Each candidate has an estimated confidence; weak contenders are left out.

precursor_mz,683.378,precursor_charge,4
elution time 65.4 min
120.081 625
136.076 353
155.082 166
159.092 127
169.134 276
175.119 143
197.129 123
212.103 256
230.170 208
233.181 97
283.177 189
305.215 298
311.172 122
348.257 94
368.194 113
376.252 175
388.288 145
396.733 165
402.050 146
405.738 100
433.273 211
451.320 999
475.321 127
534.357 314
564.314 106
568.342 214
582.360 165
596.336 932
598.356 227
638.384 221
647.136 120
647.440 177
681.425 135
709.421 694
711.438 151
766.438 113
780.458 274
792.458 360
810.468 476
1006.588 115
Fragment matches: 451.32 is y1 | 598.36 is y2 | 711.44 is y3 | 376.25 is b1 | 433.27 is b2 | 596.34 is b3 | 709.42 is b4 | 810.47 is b5 | 1006.59 is b7 | 534.36 is y2-CH4SO | 647.44 is y3-CH4SO | 792.46 is b5-H2O | 348.26 is a1 | 568.34 is a3 | 681.43 is a4 | 155.08 is int(PG) | 169.13 is int(PV-CO) | 197.13 is int(PV) | 212.10 is int(PGG) | 311.17 is int(VPGG) | 368.19 is int(PGGVG) | 136.08 is Imm-Y | 305.22 is tag ion
Suggested sequence: [TMTpro]-AGYITPVPGGVGPMTVAM[Oxidation]LM[Oxidation]K[TMTpro] (prob. 0.70); [TMTpro]-AGYITPVPGGVGPM[Oxidation]TVAMLM[Oxidation]K[TMTpro] (prob. 0.20)

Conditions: The origin of the sample is Homo sapiens. Proteins were subjected to digestion with trypsin. Spectra were acquired by HCD fragmentation; the instrument was Orbitrap Exploris 480.